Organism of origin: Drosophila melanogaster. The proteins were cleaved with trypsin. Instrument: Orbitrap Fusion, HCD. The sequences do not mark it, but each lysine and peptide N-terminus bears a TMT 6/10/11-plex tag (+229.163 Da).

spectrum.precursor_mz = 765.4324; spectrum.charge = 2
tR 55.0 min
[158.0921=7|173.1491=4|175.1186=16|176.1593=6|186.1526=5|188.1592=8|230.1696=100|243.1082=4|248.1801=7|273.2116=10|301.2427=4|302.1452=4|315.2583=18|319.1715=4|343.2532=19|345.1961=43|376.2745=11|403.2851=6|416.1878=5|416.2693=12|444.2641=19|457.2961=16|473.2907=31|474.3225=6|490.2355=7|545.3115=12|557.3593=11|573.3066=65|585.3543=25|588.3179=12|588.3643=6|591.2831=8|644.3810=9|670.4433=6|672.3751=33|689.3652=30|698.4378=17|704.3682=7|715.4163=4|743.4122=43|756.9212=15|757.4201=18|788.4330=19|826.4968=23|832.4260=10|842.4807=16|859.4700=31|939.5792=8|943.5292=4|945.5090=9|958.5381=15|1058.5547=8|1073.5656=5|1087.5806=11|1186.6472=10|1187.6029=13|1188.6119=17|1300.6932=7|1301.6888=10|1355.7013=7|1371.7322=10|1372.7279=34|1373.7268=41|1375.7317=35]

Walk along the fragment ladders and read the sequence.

The precursor appears at m/z 765.4324 with charge 2+; its neutral mass is 1528.850 Da.

y series, reading in from the C-terminus, initial value water plus a proton (19.018):
y1 175.1186: +156.1008 = R
y3 319.1715: +144.0529 = maybe G + S; order not shown
y5 490.2355: +171.0640 = maybe G + N; order not shown
y6 591.2831: +101.0476 = T
y7 704.3682: +113.0851 = L/I
y8 832.4260: +128.0578 = Q
y9 945.5090: +113.0830 = L/I
y10 1073.5656: +128.0566 = Q
y11 1187.6029: +114.0373 = N
The gap from the last y ion to the whole peptide (MH+) is 342.25, which corresponds to L/I with the terminal +229.16

Series: b; read from: N-terminus; start: a proton (1.007):
b1 343.2532: +342.2459 = L/I with the terminal +229.16
b2 457.2961: +114.0429 = N
b3 585.3543: +128.0582 = Q
b4 698.4378: +113.0835 = L/I
b5 826.4968: +128.0590 = Q
b6 939.5792: +113.0824 = L/I

Putting the steps together: LNQLQLT[171.0640 Da][144.0529 Da]R. This is not a full sequence. Mass does not tell L from I, so L stands for either.

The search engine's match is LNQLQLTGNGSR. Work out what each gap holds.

The gap of 171.0640 is GN, calculated 171.064.
The gap of 144.0529 is GS, calculated 144.053.
The whole peptide comes to 1528.852 Da, against 1528.850 measured.

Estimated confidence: very high, 99%
Ions assigned: y1-NH3 = 158.0921, y1 = 175.1186, cleaved tag = 230.1696, y3-NH3 = 302.1452, a1 = 315.2583, y3 = 319.1715, b1 = 343.2532, y4-NH3 = 416.1878, b2 = 457.2961, y5 = 490.2355, a3 = 557.3593, b3 = 585.3543, y6 = 591.2831, a4 = 670.4433, b4 = 698.4378, y7 = 704.3682, parent-NH3^2 = 756.9212, parent-NH3^2 isotope = 757.4201, b5 = 826.4968, y8 = 832.4260, b6 = 939.5792, y9 = 945.5090, y10 = 1073.5656, y11 = 1187.6029, y11 isotope = 1188.6119